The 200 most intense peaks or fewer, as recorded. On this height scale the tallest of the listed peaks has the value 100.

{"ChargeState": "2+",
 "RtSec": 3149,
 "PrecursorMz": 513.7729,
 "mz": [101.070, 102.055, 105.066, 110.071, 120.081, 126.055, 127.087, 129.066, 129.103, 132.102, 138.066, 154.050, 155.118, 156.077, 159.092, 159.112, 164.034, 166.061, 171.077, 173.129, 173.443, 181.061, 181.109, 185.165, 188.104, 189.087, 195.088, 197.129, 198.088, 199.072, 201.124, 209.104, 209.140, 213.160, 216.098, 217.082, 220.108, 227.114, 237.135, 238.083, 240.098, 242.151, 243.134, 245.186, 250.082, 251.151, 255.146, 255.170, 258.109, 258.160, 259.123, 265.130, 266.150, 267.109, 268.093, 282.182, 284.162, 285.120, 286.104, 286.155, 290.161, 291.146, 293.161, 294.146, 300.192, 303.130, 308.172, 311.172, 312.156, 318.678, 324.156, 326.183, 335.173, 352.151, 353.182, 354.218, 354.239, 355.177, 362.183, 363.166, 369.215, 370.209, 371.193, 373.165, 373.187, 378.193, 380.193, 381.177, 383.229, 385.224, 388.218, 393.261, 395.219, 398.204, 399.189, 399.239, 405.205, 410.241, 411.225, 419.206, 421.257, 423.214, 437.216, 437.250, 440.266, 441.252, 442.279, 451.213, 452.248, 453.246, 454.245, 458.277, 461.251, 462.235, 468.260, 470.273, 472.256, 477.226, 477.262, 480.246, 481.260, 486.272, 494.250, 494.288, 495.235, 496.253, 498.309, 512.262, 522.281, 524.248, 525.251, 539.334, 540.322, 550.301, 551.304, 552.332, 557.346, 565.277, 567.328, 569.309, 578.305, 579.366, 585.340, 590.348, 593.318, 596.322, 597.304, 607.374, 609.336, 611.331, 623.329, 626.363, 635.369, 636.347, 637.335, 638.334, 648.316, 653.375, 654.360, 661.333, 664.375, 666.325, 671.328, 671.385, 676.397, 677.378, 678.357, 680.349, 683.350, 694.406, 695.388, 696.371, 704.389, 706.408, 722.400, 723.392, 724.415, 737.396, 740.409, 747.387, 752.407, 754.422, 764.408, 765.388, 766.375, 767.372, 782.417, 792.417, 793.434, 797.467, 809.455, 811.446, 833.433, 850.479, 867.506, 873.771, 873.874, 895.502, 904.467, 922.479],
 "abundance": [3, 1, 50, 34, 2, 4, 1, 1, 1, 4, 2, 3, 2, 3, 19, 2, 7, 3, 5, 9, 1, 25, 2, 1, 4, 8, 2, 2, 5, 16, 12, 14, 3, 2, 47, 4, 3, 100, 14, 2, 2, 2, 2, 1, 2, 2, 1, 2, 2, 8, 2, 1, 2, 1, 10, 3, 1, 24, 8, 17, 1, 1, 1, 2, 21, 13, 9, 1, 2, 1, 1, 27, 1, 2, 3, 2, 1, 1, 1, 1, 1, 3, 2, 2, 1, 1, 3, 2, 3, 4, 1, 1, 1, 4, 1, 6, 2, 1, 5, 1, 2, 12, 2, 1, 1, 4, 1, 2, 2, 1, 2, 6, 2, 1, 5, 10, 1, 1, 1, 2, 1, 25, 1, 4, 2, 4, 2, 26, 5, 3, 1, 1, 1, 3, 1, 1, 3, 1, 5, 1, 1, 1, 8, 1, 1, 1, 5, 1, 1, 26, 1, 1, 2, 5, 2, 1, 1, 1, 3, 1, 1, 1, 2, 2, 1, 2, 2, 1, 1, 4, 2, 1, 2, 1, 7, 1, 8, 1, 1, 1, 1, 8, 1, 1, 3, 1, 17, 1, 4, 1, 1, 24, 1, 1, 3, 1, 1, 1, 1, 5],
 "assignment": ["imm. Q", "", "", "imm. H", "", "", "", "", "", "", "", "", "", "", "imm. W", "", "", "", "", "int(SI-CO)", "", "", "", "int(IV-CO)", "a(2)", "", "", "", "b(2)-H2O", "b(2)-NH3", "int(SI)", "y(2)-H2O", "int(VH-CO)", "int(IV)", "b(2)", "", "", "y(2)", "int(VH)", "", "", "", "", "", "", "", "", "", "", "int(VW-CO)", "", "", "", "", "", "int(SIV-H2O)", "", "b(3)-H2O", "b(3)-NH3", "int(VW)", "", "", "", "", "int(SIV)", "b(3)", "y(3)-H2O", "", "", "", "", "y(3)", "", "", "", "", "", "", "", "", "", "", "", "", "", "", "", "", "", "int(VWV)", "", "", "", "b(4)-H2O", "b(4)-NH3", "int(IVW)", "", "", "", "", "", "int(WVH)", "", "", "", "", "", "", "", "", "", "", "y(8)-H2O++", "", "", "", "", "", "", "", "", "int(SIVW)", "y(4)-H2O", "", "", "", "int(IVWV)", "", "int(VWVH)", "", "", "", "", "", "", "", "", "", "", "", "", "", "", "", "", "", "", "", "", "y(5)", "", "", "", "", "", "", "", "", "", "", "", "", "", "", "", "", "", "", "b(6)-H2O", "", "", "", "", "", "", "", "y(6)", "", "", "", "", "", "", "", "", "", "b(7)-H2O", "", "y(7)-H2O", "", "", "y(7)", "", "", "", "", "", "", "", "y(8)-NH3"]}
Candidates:
- SQSIVWVHA, near certain
Modifications: none; Formula: C47H71N13O13; Theoretical neutral mass: 1025.5294 Da; Matched intensity: 57%; Bonds covered: 5 of 8; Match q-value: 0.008; Order not fixed by the main ion series: S1-Q2, V5-W6, H8-A9

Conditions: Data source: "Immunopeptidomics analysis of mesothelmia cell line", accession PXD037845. Biological source: Homo sapiens. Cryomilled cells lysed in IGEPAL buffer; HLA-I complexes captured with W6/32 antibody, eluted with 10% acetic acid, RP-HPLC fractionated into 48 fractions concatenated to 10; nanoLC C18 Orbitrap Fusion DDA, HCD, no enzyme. No digest: the peptides were measured without adding a protease. The mass spectrometer was Orbitrap Fusion.